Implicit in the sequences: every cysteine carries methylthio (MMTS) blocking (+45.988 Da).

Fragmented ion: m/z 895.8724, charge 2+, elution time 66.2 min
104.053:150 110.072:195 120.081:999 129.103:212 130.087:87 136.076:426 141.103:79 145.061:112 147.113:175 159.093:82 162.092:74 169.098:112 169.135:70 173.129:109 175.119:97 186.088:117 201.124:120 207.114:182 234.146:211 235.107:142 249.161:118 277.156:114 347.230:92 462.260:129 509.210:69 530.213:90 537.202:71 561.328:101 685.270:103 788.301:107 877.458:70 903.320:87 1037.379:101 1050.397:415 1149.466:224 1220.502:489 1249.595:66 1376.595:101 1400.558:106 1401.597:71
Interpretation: ANNDGVAVFDEECSFK
Assignment confidence: confident
PTMs: only the fixed ones | Molecular formula: C75H111N19O28S2 | Calculated mass: 1789.7287 Da | Error: +0.8 ppm | Cleavages seen: 9 of 15 | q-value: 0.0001 | Source protein: Tricalbin-3 (TCB3, Q03640) | Species: Saccharomyces cerevisiae | Measured neutral mass: 1789.730 Da | Order not shown by the fragments: A1-N2, N3-D4, G5-V6, C13-F15
Interpreted peaks: [(120.081, "imm F"), (1220.502, "y10"), (1050.397, "y8"), (1149.466, "y9"), (129.103, "y1-H2O"), (207.114, "SF-CO internal"), (147.113, "y1"), (235.107, "SF internal"), (186.088, "b2"), (277.156, "y2-NH3"), (788.301, "y6"), (1376.595, "y12"), (530.213, "y4"), (903.320, "y7"), (130.087, "y1-NH3")]

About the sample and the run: The origin of the sample is Saccharomyces cerevisiae. Experimental condition: material: mitochondria; method: Orbitrap Exploris 480, DDA positive mode. Cleaved with trypsin.